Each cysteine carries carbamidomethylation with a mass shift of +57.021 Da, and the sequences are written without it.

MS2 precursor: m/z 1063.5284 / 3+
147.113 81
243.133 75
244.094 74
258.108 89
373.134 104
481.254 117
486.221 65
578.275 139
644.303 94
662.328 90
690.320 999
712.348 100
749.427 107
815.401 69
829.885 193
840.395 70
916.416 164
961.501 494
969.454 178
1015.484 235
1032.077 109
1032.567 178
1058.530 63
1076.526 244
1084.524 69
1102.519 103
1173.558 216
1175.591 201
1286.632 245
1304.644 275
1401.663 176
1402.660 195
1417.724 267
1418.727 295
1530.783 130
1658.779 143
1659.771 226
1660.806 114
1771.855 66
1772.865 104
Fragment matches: [(690.32, "b5"), (961.50, "y8"), (1418.73, "y12 iso1"), (1304.64, "y11"), (1417.72, "y12"), (1286.63, "b11"), (1076.53, "y9"), (1015.48, "b8"), (1659.77, "b14 iso1"), (1173.56, "b10"), (1175.59, "y10"), (1402.66, "b12 iso1"), (829.89, "b14²⁺"), (1401.66, "b12"), (916.42, "b7"), (1658.78, "b14"), (578.28, "b10-H2O²⁺"), (481.25, "y8²⁺"), (749.43, "y6"), (1772.87, "b15 iso1"), (373.13, "int(DQE)"), (1102.52, "b9"), (644.30, "y11-NH3²⁺"), (662.33, "a5"), (258.11, "int(QE)"), (147.11, "y1"), (243.13, "int(EI)"), (244.09, "int(DQ)"), (1771.86, "b15"), (486.22, "int(LDQE)"), (1058.53, "y9-H2O")]
Possible sequences: {"[Acetyl]-RDNYVPEVSALDQEIIEVDPDTKEMLK": "55%"}

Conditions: The sample was obtained from Homo sapiens. Recorded for this sample: strain: A431; treatment: BH3-mimetic cocktail (ABT-737 plus S63845); dose: 2.5 µM ABT-737, 0.5 µM S63845. Digestion of the proteins employed trypsin. The spectra come from Orbitrap Eclipse, and fragmentation was by HCD.